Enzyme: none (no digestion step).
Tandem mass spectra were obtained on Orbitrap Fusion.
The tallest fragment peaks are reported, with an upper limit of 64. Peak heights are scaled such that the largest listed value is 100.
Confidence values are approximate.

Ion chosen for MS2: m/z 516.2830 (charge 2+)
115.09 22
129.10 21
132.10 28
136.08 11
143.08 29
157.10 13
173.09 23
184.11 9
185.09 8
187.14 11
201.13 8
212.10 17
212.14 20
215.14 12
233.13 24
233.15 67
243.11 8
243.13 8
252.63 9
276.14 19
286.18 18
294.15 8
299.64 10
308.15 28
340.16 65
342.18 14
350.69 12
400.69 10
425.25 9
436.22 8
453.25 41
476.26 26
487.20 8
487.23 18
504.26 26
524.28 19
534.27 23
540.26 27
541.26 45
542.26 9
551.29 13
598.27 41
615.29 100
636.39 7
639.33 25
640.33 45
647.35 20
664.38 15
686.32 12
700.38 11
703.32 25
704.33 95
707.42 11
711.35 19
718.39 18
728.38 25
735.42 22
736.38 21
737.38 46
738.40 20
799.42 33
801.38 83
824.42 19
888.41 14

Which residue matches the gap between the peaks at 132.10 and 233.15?
With a residue mass of 101.05, threonine (T) matches the gap of 101.05.

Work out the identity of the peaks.
132.10 = y1; 233.15 = y2; 276.14 = b2; 487.23 = b4; 615.29 = b5; 308.15 = b5 2+; 728.38 = b6; 799.42 = b7; 215.14 = y2-H2O; 286.18 = y3-H2O; 212.14 = b2-CH4SO; 551.29 = b5-CH4SO; 598.27 = b5-NH3; 299.64 = b5-NH3 2+; 664.38 = b6-CH4SO; 711.35 = b6-NH3; 735.42 = b7-CH4SO; 700.38 = a6; 340.16 = int. PNQ; 453.25 = int. PNQI; 487.20 = int. M(+15.99)PNQ; 524.28 = int. PNQIA

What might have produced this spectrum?
KM(+15.99)PNQIATL, probability 99%

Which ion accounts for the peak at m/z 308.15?
The signal at m/z 308.15 corresponds to b5 2+, namely the first 5 residues (KMPNQ), charge 2+.

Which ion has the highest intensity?
The identity of the m/z 615.29 peak is b5: the first 5 residues (KMPNQ), charge 1+.